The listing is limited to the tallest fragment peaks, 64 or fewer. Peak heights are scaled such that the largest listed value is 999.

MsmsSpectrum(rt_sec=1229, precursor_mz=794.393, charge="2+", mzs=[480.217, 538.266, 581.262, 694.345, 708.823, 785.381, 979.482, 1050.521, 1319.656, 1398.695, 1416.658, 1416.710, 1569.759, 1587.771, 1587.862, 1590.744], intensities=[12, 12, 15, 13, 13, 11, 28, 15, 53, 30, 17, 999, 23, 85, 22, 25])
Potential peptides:
  GNPPATADAVLTMDSK (very likely, 90%)
Theoretical neutral mass: 1586.7610 Da | Bond coverage: 7 of 15
Fragment assignments:
| m/z | ion |
|---|---|
| 1416.710 | y14 |
| 1587.771 | prec |
| 1319.656 | y13 |
| 1398.695 | y14-18 |
| 979.482 | y9 |
| 581.262 | y5 |
| 1050.521 | y10 |
| 694.345 | y6 |
| 538.266 | b6 |
| 480.217 | y4 |
| 785.381 | prec-18^2 |

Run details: Digested with trypsin. Instrument of acquisition: timsTOF Pro.